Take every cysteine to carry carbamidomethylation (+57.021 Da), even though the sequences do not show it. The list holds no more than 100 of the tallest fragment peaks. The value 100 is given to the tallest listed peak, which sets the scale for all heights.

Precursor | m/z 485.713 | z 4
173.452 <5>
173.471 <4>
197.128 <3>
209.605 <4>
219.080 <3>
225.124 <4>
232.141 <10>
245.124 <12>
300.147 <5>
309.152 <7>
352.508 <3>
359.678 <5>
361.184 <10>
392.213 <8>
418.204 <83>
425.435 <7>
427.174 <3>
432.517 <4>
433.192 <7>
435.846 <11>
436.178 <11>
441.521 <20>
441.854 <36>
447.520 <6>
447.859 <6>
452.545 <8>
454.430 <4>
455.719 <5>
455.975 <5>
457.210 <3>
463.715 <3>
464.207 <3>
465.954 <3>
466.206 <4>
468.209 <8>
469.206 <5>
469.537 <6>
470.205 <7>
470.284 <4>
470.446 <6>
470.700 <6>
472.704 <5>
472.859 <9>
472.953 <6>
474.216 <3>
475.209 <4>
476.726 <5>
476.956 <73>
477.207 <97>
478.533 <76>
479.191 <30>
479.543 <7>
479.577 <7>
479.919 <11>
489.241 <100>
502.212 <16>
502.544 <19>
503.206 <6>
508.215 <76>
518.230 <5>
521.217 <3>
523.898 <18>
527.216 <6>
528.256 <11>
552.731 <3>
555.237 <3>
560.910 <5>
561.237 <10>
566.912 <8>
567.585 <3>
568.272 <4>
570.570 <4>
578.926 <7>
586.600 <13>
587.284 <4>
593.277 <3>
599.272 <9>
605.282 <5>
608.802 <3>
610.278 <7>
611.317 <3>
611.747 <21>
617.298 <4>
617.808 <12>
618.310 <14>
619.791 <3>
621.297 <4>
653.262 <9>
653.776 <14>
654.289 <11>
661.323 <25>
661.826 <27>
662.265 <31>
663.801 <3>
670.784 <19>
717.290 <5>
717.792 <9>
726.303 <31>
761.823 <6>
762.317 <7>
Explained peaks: {"232.141": "y2", "361.184": "y3", "418.204": "y4", "209.605": "y4 2+", "489.241": "y5", "245.124": "y5 2+", "617.298": "y6", "309.152": "y6 2+", "359.678": "y7 2+", "561.237": "y10 2+", "611.747": "b9 2+", "662.265": "b10 2+", "441.854": "b10 3+", "726.303": "b11 2+", "761.823": "b12 2+", "508.215": "b12 3+", "527.216": "b13 3+", "300.147": "y6-H2O 2+", "472.704": "y9-NH3 2+", "654.289": "b5-H2O", "653.262": "b10-H2O 2+", "717.290": "b11-H2O 2+", "717.792": "b11-NH3 2+", "464.207": "internal RFC"}
Putative IDs:
1) DDRERFCENTQAGEGR (high)
Share of listed intensity explained: 38% | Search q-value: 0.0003 | Neutral mass: 1938.823 Da | Stretches of unproven order: D1-F6, C7-N9, G15-R16

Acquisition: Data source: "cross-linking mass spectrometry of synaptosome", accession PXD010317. Biological source: Mus musculus. Experimental condition: run type: fraction series; strain: C57BL/6; material: hippocampus; extract: synaptosome fraction; treatment: DSSO cross-linking; fraction: SCX fraction 18. Enzyme used for proteolysis: trypsin. Instrument: LTQ Orbitrap Elite, CID.